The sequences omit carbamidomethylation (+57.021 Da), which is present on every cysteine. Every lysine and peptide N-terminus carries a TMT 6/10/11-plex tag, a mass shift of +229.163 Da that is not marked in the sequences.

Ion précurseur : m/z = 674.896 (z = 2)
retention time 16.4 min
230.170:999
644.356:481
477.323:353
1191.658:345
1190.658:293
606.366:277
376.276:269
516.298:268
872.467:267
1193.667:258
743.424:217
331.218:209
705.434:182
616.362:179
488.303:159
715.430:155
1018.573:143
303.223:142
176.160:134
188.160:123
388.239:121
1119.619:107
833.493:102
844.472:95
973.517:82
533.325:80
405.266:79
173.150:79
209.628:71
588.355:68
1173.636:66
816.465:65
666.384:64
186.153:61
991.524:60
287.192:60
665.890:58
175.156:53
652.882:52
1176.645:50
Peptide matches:
#1 TGQQVETK 99%
Modifications: only the fixed ones
Calculated monoisotopic mass: 1347.7764 Da
Intensity explained: 72%
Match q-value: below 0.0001
From protein: Sickle tail protein homolog (KIAA1217, Q5T5P2)
Residues: 1513-1520
Species: Homo sapiens
Precursor neutral mass: 1347.777 Da
Labelled peaks:
mz,ion
376.276,y1 +K
477.323,y2 +T
606.366,y3 +E
705.434,y4 +V
833.493,y5 +Q
1018.573,y7 +GQ
331.218,b1 +T
388.239,b2 +G
516.298,b3 +Q
644.356,b4 +Q
743.424,b5 +V
872.467,b6 +E
973.517,b7 +T
588.355,y3-H2O
816.465,y5-NH3
303.223,a1
488.303,a3
616.362,a4
715.430,a5
844.472,a6
665.890,precursor-H2O 2+
666.384,precursor-NH3 2+
230.170,intact tag

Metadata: The sample analysed here came from Homo sapiens. Sample details: run type: fraction series; material: cells; fraction: 3. The protein sample was treated with trypsin for digestion. Fragmentation: HCD; instrument: Q Exactive HF.